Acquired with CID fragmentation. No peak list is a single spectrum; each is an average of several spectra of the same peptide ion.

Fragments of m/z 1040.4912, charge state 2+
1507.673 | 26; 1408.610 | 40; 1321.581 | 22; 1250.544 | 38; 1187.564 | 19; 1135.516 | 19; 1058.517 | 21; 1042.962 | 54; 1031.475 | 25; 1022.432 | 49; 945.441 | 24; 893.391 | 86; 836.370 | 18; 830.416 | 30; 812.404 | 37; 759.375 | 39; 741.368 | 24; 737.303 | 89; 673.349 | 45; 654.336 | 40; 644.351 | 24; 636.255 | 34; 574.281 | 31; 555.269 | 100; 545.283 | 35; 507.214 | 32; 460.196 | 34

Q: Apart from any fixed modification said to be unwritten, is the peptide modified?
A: Yep: carbamidomethylation on C17.

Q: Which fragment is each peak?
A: [(507.21, "y4"), (636.26, "y5"), (737.30, "y6"), (836.37, "y7"), (893.39, "y8"), (1022.43, "y9"), (1135.52, "y10"), (1250.54, "y11"), (1321.58, "y12"), (1408.61, "y13"), (1507.67, "y14"), (460.20, "b5"), (759.38, "b8"), (830.42, "b9"), (945.44, "b10"), (1058.52, "b11"), (1187.56, "b12"), (555.27, "b6-18"), (654.34, "b7-18"), (741.37, "b8-18"), (812.40, "b9-18"), (1031.48, "precursor-18^2")]

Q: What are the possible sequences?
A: SGVESIVSADLEGVTEC[+57.0215]EAK - almost certain

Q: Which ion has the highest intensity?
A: Ion: b6-18. m/z: 555.269. Corresponds to the first 6 residues (SGVESI), charge 1+ after loss of water.

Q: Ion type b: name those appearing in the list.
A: b5, b8, b9, b10, b11 and b12.